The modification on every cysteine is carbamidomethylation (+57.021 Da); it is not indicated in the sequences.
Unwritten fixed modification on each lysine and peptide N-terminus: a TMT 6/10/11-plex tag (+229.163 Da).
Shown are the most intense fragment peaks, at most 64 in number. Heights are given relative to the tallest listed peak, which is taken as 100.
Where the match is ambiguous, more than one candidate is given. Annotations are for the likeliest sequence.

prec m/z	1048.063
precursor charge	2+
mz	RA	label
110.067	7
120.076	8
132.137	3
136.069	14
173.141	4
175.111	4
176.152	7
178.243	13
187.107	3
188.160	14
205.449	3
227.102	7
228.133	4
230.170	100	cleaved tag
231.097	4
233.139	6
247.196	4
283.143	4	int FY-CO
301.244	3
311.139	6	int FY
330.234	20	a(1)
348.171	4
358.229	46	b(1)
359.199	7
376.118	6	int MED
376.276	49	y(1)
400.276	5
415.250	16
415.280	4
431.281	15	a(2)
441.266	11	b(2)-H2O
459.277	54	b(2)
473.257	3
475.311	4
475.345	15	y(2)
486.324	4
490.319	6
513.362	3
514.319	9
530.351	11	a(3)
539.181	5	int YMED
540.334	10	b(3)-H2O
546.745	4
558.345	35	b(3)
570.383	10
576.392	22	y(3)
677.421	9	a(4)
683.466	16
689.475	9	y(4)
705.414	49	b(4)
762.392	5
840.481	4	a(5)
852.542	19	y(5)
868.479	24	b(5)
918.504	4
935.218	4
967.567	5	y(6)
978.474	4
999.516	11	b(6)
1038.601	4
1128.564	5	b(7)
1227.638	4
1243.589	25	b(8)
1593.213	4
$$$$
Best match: QTVFYMEDYLTVK, confident, 99%
Modifications: only the fixed ones; Elemental formula: C92[13C]8H153N17[15N]2O27S; Source protein: Protein arginine N-methyltransferase 1 (PRMT1, Q99873); Location: 314-326; Species: Homo sapiens; Neutral mass: 2094.111 Da

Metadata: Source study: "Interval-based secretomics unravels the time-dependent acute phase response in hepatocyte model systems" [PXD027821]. This sample is of Homo sapiens origin. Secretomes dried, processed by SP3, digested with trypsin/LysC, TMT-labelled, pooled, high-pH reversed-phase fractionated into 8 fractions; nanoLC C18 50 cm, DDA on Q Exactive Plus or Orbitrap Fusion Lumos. Experimental condition: material: secretome (cell culture supernatant). The enzyme used for digestion was trypsin.